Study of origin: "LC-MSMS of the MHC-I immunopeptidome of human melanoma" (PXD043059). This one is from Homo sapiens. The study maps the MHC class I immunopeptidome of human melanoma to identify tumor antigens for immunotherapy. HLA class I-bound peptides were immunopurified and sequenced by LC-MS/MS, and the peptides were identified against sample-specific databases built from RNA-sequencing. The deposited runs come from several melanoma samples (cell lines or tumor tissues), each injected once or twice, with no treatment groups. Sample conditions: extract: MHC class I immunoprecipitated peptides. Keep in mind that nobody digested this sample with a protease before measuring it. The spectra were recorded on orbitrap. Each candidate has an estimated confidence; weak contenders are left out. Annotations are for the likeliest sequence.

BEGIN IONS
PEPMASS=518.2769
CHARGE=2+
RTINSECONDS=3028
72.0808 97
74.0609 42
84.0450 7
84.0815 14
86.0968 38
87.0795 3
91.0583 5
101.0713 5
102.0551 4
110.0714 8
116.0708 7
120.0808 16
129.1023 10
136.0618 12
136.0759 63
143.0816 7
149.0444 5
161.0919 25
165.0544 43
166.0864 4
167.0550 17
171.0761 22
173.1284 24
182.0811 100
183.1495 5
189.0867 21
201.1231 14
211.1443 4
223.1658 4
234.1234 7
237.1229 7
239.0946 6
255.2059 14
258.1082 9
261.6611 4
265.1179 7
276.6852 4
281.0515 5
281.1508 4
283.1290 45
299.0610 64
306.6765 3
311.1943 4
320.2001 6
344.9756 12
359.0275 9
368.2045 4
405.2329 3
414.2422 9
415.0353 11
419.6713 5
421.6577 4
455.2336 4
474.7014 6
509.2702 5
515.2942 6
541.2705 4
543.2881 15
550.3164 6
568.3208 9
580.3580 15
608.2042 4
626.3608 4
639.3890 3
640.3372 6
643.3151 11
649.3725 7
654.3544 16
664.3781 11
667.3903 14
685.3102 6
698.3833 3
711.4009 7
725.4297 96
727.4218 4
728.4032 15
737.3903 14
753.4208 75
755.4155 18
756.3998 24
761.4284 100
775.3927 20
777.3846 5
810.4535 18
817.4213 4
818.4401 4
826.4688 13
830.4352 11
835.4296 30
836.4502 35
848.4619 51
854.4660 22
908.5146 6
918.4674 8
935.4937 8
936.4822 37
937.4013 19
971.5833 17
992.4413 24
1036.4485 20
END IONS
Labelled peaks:
| m/z | ion |
|---|---|
| 182.0811 | y1+ |
| 283.1290 | y2+ |
| 835.4296 | y7+ |
| 936.4822 | y8+ |
| 201.1231 | b2+ |
| 414.2422 | b4+ |
| 543.2881 | b5+ |
| 640.3372 | b6+ |
| 753.4208 | b7+ |
| 854.4660 | b8+ |
| 265.1179 | y2-H2O+ |
| 817.4213 | y7-H2O+ |
| 918.4674 | y8-H2O+ |
| 368.2045 | b7-H2O++ |
| 836.4502 | b8-H2O+ |
| 173.1284 | a2+ |
| 515.2942 | a5+ |
| 725.4297 | a7+ |
| 509.2702 | precursor-H2O++ |
| 72.0808 | imm V |
| 74.0609 | imm T |
| 84.0450 | imm E-H2O |
| 86.0968 | imm L/I |
| 102.0551 | imm E |
| 136.0759 | imm Y |
Rank 1: VTGREPLTY
Probability correct: 99%
Close rivals: none
Elemental formula: C46H74N12O15 | Theoretical neutral mass: 1034.5397 Da | Precursor error: -0.4 ppm | Explained intensity: 46% | Backbone bonds with an ion: 7 of 8 | Observed mass: 1034.539 Da | Order not shown by the fragments: G3-R4
Probable second peptide in the scan: TSSPNRLVY/2 at m/z 518.78, with b2+ 189.0867, y2+ 281.1508, b6+ 643.3151, y5+ 664.3781, b7+ 756.3998, y6+ 761.4284, y7+ 848.4619, y8+ 935.4937